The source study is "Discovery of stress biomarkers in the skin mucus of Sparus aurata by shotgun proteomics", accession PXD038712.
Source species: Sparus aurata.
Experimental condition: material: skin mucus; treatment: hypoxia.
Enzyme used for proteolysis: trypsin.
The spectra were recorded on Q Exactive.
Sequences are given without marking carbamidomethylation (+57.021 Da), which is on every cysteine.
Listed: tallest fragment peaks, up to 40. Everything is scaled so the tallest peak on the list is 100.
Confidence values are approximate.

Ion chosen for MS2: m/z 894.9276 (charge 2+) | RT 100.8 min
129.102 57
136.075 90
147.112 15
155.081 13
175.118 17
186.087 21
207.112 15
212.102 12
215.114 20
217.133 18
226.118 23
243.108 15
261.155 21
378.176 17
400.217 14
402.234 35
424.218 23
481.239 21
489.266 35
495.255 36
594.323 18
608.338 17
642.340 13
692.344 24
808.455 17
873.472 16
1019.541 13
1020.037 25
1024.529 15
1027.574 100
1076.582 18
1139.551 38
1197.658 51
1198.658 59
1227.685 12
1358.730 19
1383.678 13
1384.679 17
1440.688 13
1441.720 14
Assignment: GGAYGPFN(+0.98)TDVTLAYNK
How sure: 0.99
Theoretical neutral mass: 1787.8366 Da
Precursor mass error: +2.2 ppm
Bonds covered: 11 of 16
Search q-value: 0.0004
Source protein: Complement C1q-like protein 4 (LOC115589599, A0A671VVJ8)
Location: 41-57
Protein's organism: Sparus aurata
Neutral mass: 1787.841 Da
Identified fragments: 147.112 y1, 261.155 y2, 424.218 y3, 495.255 y4, 608.338 y5, 808.455 y7, 1024.529 y9, 1139.551 y10, 1383.678 y12, 692.344 y12^2, 1440.688 y13, 186.087 b3, 129.102 y1-H2O, 136.075 Imm-Y, 1384.679 y12+i